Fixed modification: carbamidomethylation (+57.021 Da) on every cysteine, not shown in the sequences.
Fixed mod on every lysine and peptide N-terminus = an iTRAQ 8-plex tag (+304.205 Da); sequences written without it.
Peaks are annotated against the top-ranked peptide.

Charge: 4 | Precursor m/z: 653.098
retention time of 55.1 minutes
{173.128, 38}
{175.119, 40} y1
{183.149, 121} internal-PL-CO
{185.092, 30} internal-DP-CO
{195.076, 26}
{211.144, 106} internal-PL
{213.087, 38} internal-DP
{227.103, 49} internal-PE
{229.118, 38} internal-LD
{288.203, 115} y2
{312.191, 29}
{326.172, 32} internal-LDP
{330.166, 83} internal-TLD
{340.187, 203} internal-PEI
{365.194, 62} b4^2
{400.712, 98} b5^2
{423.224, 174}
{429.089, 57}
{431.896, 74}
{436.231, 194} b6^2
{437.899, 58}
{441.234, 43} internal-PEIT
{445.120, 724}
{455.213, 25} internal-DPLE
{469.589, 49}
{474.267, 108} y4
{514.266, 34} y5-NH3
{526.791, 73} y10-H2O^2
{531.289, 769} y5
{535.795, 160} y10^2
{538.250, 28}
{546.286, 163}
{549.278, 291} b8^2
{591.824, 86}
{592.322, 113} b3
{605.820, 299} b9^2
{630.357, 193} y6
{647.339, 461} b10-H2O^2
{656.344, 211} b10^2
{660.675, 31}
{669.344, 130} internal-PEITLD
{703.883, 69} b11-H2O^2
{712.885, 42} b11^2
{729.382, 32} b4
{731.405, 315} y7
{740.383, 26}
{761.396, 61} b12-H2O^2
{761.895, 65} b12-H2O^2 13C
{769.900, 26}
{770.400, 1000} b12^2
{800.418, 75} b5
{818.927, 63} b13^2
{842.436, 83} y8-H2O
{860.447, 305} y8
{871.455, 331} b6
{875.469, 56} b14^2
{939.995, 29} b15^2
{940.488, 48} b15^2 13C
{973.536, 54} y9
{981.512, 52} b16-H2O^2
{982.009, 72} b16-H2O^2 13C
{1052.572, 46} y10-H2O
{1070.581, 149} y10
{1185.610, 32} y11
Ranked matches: {"TADHAAPEITLDPLETVGGEIR": "near certain"}
Modified residues: only the fixed ones; Chemical formula: C106[13C]7H185N30[15N]O39; Calculated monoisotopic mass: 2608.3651 Da; Intensity explained: 82%; Backbone bonds with an ion: 17 of 21; Order not fixed by the main ion series: T1-D3, P7-E8, G19-E20

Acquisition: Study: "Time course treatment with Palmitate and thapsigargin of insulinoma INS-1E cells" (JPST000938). The sample comes from Rattus rattus. Sample conditions: material: INS-1E insulinoma cells; strain: INS-1E. The peptides result from digestion with trypsin. Instrument and fragmentation method: LTQ Orbitrap Velos, HCD.